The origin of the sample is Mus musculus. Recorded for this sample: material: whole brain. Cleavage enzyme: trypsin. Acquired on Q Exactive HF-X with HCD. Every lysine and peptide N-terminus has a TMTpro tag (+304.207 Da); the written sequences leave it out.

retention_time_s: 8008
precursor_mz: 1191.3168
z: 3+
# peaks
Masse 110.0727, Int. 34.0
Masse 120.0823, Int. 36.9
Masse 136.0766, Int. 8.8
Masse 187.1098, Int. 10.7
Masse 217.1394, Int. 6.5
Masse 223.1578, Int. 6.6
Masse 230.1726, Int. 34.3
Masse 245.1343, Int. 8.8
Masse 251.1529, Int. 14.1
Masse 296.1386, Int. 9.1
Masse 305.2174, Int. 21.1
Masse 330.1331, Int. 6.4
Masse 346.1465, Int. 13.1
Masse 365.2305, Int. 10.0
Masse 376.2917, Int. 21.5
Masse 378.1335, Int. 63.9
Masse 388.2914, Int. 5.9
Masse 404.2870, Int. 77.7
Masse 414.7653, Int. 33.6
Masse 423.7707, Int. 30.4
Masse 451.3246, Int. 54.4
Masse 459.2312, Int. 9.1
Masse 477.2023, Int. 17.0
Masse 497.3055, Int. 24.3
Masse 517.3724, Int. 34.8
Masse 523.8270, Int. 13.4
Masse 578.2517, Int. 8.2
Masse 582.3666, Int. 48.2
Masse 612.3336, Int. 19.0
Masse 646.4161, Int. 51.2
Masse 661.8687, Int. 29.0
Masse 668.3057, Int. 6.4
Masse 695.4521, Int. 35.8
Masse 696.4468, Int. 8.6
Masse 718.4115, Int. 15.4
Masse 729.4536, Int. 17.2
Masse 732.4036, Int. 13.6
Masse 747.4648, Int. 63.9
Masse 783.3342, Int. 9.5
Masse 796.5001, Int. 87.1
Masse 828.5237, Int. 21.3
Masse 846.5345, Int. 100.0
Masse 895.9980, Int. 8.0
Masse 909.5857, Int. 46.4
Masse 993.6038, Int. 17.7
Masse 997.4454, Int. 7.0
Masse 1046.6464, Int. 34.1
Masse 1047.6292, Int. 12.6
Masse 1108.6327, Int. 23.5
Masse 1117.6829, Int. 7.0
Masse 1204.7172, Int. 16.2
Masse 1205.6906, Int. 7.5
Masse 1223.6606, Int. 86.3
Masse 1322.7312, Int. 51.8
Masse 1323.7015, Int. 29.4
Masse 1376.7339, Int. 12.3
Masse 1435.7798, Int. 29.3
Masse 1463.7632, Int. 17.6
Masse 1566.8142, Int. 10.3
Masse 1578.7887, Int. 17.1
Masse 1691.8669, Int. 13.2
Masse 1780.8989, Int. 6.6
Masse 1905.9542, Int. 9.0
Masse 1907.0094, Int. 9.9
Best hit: VLETVFDDVIMVDVLDSGDSAHLTLMK as its M+1 isotope (confidence 99%)
PTMs: only the fixed ones; Molecular formula: C146[13C]14H262N32[15N]4O50S2; Calculated mass: 3569.8858 Da; Intensity explained: 73%; Bonds covered: 19 of 26; Protein match: Glycogenin-1 (Gyg1, Q9R062); Protein's organism: Mus musculus
Peak labels: b(5) (846.5345); y(4) (796.5001); b(8) (1223.6606); b(1) (404.2870); internal FDD (378.1335); b(4) (747.4648); y(1) (451.3246); b(9) (1322.7312); b(3) (646.4161); y(2) (582.3666); y(5) (909.5857); imm(F) (120.0823); y(3) (695.4521); b(2) (517.3724); y(6) (1046.6464); imm(H) (110.0727); b(7) (1108.6327); a(1) (376.2917); b(5)-H2O (828.5237); cleaved tag (305.2174); b(6) (993.6038); b(4)-H2O (729.4536); internal VFDD (477.2023); y(8) (1204.7172); internal HL (251.1529); y(11)(2+) (732.4036); y(6)(2+) (523.8270); internal MVD (346.1465); internal SAH (296.1386); internal DVIM (459.2312); internal IM (245.1343); y(14)(2+) (895.9980); y(7) (1117.6829); internal HL-CO (223.1578); internal IM-CO (217.1394); internal DDV (330.1331)